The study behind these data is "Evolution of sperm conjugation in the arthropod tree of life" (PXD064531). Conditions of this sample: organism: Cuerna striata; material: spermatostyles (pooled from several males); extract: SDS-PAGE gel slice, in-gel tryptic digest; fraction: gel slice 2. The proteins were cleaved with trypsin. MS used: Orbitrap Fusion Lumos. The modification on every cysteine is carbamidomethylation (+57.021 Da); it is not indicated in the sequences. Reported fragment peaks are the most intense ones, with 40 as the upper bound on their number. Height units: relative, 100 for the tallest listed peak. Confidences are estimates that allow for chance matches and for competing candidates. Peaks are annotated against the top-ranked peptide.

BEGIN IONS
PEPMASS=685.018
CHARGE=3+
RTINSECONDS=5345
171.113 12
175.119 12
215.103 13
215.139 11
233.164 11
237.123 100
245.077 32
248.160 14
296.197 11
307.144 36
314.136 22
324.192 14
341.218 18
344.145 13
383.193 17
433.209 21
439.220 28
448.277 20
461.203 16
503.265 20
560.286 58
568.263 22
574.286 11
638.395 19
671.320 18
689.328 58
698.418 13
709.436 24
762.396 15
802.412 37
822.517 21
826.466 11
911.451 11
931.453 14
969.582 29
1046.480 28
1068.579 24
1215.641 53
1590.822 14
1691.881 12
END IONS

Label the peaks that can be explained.
y2 at 248.160; y4 at 448.277; y6 at 698.418; y7 at 826.466; y9 at 1068.579; y10 at 1215.641; y13 at 1590.822; y14 at 1691.881; a2 at 237.123; PTD internal at 314.136; PTDF internal at 461.203; PTDFL internal at 574.286

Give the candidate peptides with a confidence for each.
TYPTDFLFNQQHISLTK, 99%